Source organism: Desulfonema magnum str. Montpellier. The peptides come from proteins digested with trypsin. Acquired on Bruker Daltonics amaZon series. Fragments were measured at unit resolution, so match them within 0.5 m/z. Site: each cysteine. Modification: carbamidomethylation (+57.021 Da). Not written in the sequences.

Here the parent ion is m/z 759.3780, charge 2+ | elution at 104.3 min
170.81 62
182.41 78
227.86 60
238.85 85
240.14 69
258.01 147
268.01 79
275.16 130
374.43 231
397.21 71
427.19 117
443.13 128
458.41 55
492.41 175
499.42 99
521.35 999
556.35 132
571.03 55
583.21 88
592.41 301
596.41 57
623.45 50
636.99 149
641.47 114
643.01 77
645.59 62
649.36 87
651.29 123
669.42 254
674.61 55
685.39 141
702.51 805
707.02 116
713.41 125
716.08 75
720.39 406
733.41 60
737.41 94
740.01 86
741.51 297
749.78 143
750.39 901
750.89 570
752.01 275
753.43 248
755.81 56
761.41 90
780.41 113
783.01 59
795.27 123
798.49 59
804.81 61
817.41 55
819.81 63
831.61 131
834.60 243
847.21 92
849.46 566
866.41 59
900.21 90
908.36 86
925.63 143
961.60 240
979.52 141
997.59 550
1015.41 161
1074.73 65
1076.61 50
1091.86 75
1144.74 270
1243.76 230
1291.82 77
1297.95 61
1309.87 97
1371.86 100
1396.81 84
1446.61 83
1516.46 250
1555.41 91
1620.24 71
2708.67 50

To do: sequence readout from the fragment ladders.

The precursor ion at m/z 759.3780 carries charge 2+, so its neutral mass is 1516.741 Da.

y ions, from the C-terminus, starting at water plus a proton (19.018):
y2 275.16: +256.14 = perhaps K/Q + K/Q
y3 374.43: +99.27 = V
y4 521.35: +146.92 = F
y5 592.41: +71.06 = A
y6 720.39: +127.98 = K/Q
y7 849.46: +129.07 = E
y9 1091.86: +242.40 = possibly E + L/I, or K/Q + N
Whole peptide (MH+) minus the last y ion: 425.89 = an unresolved gap

b series, N-terminal residue first, counted from a proton (1.007):
b? 427.19: +426.18 = an unresolved gap
b? 556.35: +129.16 = E
b? 669.42: +113.07 = L/I
b? 798.49: +129.07 = E
b? 997.59: +199.10 = possibly A + K/Q
b? 1144.74: +147.15 = F
b? 1243.76: +99.02 = V
b? 1371.86: +128.10 = K/Q
From the last b ion to the whole peptide (MH+ - H2O): 127.88 = K/Q

Sequence with mass gaps: [426.18 Da]ELE(K/Q)AFV(K/Q)(K/Q). Read L as L or I.

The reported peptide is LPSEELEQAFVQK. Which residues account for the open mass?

426.18 Da is LPSE, whose residues add up to 426.211.
Its calculated mass is 1516.777 Da, and the precursor gives 1516.741.

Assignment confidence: 99%
Assigned peaks: 275.16 = y2; 374.43 = y3; 427.19 = b4; 521.35 = y4; 556.35 = b5; 592.41 = y5; 641.47 = a6; 645.59 = y11-H2O++; 651.29 = b6-H2O; 669.42 = b6; 702.51 = y12++ or y6-H2O; 720.39 = y6; 750.39 = p-H2O++; 780.41 = b7-H2O; 798.49 = b7; 831.61 = y7-H2O; 849.46 = y7; 908.36 = b8-H2O; 979.52 = b9-H2O; 997.59 = b9; 1074.73 = y9-NH3; 1091.86 = y9; 1144.74 = b10; 1243.76 = b11; 1371.86 = b12